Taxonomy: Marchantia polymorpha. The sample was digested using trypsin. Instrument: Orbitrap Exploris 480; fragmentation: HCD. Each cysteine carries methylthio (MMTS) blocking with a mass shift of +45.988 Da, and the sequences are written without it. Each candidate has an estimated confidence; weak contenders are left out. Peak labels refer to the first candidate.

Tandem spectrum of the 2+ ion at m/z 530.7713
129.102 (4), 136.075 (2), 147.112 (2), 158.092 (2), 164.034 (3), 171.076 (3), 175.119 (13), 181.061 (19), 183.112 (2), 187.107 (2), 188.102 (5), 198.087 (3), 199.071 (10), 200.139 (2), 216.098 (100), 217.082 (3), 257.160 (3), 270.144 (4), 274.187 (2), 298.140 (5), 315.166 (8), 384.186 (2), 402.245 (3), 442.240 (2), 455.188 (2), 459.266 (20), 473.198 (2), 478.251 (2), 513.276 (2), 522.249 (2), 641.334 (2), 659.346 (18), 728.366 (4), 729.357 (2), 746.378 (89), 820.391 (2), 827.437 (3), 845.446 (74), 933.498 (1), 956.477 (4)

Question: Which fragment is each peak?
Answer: 158.092 -> y1-NH3, 175.119 -> y1, 187.107 -> int(VS), 188.102 -> a2, 198.087 -> b2-H2O, 199.071 -> b2-NH3, 216.098 -> b2, 217.082 -> int(SE), 257.160 -> y2-NH3, 274.187 -> y2, 298.140 -> b3-NH3, 315.166 -> b3, 384.186 -> b4-H2O, 402.245 -> y4, 442.240 -> y5-NH3, 459.266 -> y5, 478.251 -> y10-H2O++, 513.276 -> y6-NH3, 641.334 -> y7-H2O, 659.346 -> y7, 728.366 -> y8-H2O, 729.357 -> y8-NH3, 746.378 -> y8, 827.437 -> y9-H2O, 845.446 -> y9, 956.477 -> y10-NH3

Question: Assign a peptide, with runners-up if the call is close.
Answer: SQVSEAGGAVR
P(correct): 0.99

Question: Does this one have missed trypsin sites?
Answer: None were missed.